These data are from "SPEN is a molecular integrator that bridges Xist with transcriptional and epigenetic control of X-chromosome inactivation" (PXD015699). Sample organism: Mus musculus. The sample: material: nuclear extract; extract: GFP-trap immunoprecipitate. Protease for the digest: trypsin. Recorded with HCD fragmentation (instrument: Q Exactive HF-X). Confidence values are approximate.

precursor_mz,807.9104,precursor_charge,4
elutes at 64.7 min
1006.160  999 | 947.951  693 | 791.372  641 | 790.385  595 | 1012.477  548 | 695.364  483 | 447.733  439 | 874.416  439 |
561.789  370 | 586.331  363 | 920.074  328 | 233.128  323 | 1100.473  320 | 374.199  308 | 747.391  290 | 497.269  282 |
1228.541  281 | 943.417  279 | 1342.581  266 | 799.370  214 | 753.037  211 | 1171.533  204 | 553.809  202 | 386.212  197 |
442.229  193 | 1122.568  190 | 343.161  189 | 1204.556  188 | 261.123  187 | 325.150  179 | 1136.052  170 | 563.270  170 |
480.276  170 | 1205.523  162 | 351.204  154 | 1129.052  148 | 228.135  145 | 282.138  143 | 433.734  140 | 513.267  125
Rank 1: LVPGRHDIAFVEFENDGQAGAARDALQGFK [90%]
Molecular formula: C143H218N42O44; Theoretical neutral mass: 3227.6112 Da; Precursor mass error: +0.4 ppm; Cleavages seen: 8 of 29; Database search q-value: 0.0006; Protein match: U2 small nuclear ribonucleoprotein B'' (Snrpb2, Q9CQI7); Residues: 182-211; Precursor neutral mass: 3227.612 Da; Order not shown by the fragments: L1-V2, P3-A9, E14-D16, G17-Q27, G28-K30
Peak identities: 1006.160 is y28+++; 947.951 is y18++; 1012.477 is y19++; 695.364 is y14++; 874.416 is y17++; 553.809 is b10++; 563.270 is int PGRHD; 480.276 is b9++; 351.204 is y3